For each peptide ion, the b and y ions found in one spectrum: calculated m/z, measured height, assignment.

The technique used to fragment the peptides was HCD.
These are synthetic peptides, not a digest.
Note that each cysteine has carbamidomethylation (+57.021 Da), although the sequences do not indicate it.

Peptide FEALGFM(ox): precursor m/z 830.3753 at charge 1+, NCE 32
166.053 100 y1
277.118 26 b2
313.122 73 y2
348.155 33 b3
370.143 28 y3
483.227 31 y4
518.261 8 b5

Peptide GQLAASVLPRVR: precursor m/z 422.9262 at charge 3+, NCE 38
175.119 42 y1
186.087 98 b2
264.174 18 y4²⁺
274.187 8 y2
299.171 7 b3
320.716 17 y5²⁺
370.250 12 y6²⁺
413.767 45 y7²⁺
430.288 2 y3
449.285 71 y8²⁺
484.804 100 y9²⁺
527.341 51 y4
541.346 43 y10²⁺
640.425 22 y5
739.494 10 y6
826.526 16 y7
897.563 9 y8
968.600 5 y9

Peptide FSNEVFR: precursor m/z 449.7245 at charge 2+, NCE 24
175.119 9 y1
235.108 35 b2
322.187 21 y2
332.674 4 y5²⁺
349.151 2 b3
376.190 3 y6²⁺
421.256 27 y3
478.193 6 b4
550.298 24 y4
577.262 1 b5
664.341 100 y5
751.373 83 y6

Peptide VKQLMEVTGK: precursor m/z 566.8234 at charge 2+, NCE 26
147.113 4 y1
204.134 8 y2
228.171 42 b2
305.182 10 y3
356.229 20 b3
404.250 7 y4
453.242 3 y8²⁺
469.313 6 b4
517.289 53 y9²⁺
533.293 10 y5
600.354 3 b5
664.333 22 y6
729.396 4 b6
777.417 40 y7
828.465 4 b7
905.476 100 y8
929.512 3 b8
986.534 2 b9
1033.571 2 y9

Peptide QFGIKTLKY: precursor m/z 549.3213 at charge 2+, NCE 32
182.081 85 y1
276.134 25 b2
310.176 100 y2
326.705 4 y5²⁺
333.156 20 b3
383.247 2 y6²⁺
411.758 16 y7²⁺
423.260 16 y3
446.240 9 b4
458.784 38 b8²⁺
485.292 16 y8²⁺
524.308 31 y4
574.335 2 b5
652.403 60 y5
675.382 4 b6
765.487 7 y6
788.466 18 b7
822.508 75 y7
916.561 4 b8
969.577 16 y8

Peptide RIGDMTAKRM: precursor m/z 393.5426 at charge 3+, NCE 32
253.149 2 y4²⁺
270.192 3 b2
303.673 7 y5²⁺
306.159 8 y2
327.214 6 b3
369.193 2 y6²⁺
434.254 20 y3
442.241 100 b4
505.292 41 y4
515.285 1 b9²⁺
573.281 20 b5
606.339 26 y5
674.329 3 b6
737.380 2 y6

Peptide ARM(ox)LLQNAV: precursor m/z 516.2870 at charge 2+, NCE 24
118.086 20 y1
189.123 26 y2
303.166 18 y3
365.207 10 b6²⁺
422.229 45 b7²⁺
431.225 11 y4
457.747 100 b8²⁺
488.265 20 b4
601.349 46 b5
729.408 45 b6
843.451 43 b7
914.488 23 b8